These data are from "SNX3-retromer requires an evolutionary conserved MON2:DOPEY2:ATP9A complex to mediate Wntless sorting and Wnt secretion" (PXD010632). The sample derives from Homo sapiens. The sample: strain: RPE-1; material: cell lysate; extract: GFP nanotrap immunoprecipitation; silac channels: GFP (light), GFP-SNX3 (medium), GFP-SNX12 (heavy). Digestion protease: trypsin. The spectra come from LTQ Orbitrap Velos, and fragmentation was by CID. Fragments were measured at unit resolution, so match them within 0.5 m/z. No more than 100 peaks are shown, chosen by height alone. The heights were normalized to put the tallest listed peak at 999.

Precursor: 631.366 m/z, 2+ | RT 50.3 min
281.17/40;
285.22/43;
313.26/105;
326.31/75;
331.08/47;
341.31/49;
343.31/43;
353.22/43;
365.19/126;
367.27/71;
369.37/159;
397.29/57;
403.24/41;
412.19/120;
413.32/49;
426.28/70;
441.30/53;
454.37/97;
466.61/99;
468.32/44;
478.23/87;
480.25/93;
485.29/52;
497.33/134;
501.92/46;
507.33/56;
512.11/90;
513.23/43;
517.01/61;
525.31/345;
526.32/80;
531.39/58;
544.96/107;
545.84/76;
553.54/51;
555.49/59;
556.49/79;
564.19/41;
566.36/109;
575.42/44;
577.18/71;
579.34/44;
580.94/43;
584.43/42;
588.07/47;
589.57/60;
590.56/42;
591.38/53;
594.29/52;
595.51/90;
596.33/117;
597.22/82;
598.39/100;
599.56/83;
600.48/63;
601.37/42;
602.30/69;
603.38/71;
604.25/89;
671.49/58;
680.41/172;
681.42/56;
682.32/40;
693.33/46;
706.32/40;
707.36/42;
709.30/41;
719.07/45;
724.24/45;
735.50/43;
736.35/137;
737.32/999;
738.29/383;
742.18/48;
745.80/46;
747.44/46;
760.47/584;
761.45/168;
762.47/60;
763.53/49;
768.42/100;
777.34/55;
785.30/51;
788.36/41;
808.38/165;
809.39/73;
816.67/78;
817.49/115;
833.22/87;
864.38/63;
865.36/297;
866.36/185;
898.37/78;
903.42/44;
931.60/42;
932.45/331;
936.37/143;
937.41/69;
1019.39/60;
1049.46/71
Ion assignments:
313.26: y2
441.30: y3
512.11: y4
737.32: y6
808.38: y7
865.36: y8
936.37: y9
326.31: b3
397.29: b4
454.37: b5
525.31: b6
507.33: b6-H2O
604.25: b7-H2O
932.45: b10-NH3
426.28: a5
497.33: a6
369.37: y6++ or a4
526.32: b6 isotope
738.29: y6 isotope
809.39: y7 isotope
866.36: y8 isotope
937.41: y9 isotope
Sequence: VLLAGAPQAQQR[Label:13C(6)15N(4)]
Assignment confidence: 0.99
Modified residues: a heavy SILAC label on R12; Monoisotopic mass: 1260.7178 Da; Intensity explained: 42%; Neutral mass: 1260.717 Da; Order taken from the database: V1-L3, P7-Q8, Q11-R12